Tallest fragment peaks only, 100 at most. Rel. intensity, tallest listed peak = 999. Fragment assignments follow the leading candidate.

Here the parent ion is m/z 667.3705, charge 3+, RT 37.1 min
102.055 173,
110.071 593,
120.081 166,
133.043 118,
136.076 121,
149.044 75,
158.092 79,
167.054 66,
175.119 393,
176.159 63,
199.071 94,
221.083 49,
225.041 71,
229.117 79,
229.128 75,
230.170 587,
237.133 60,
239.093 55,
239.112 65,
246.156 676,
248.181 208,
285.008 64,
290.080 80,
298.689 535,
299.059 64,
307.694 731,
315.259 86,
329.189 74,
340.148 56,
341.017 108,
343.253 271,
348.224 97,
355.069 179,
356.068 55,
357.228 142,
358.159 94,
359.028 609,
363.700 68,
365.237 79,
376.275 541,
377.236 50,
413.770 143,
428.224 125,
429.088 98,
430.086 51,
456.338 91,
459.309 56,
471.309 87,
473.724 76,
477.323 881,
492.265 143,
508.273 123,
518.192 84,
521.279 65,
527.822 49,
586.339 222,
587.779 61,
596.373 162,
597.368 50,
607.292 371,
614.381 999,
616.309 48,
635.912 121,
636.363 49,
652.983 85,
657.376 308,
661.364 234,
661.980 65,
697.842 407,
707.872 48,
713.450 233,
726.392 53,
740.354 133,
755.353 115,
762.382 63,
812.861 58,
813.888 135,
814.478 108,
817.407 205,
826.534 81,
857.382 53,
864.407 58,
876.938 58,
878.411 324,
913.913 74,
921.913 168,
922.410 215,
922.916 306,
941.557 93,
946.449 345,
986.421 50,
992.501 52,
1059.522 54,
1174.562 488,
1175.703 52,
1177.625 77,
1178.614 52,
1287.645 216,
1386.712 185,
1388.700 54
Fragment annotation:
y1 +K[TMT6plex]: 376.28
y2 +T: 477.32
y3 +H: 614.38
y3^2: 307.69
y4 +V: 713.45
y4^2: 357.23
y5 +L: 826.53
y5^2: 413.77
y6 +D: 941.56
y7^2 +L: 527.82
b1 +[TMT6plex]-L: 343.25
b2 +Q: 471.31
b3 +D: 586.34
b4 +A: 657.38
b5 +C[Carbamidomethyl]: 817.41
b6 +E: 946.45
b8 +LD: 1174.56
b9 +L: 1287.65
b10 +V: 1386.71
b11^2 +H: 762.38
y2-H2O: 459.31
y3-H2O: 596.37
y3-H2O^2: 298.69
y4-H2O^2: 348.22
a1: 315.26
parent-H2O^3: 661.36
int. LD: 229.12
int. VH: 237.13
int. HT: 239.11
int. C[Carbamidomethyl]E: 290.08
int. ELD-H2O: 340.15
int. ELD: 358.16
int. C[Carbamidomethyl]ELD: 518.19
E immonium: 102.06
H immonium: 110.07
C(cam) immonium: 133.04
tag ion: 230.17
Candidate: [TMT6plex]-LQDAC[Carbamidomethyl]ELDLVHTK[TMT6plex]
Confidence: 99%
Modified residues: a TMT 6/10/11-plex tag on the N-terminus, carbamidomethylation on C5 and a TMT 6/10/11-plex tag on K13
Molecular formula: C81[13C]8H148N20[15N]2O27S
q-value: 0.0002
Protein match: Uncharacterized protein (DQK91_02305, A0A6P1ZNH0)
Protein positions: 80-92
Measured neutral mass: 1999.090 Da
Order not shown by the fragments: none

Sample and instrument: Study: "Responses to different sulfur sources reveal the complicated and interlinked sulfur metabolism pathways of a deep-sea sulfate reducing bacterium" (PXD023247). The biological source of the sample is Oceanidesulfovibrio marinus. Sample details: run type: fraction series; strain: CS1; material: cells. Digestion protease: trypsin. Tandem mass spectra were obtained on Q Exactive Plus by means of HCD fragmentation.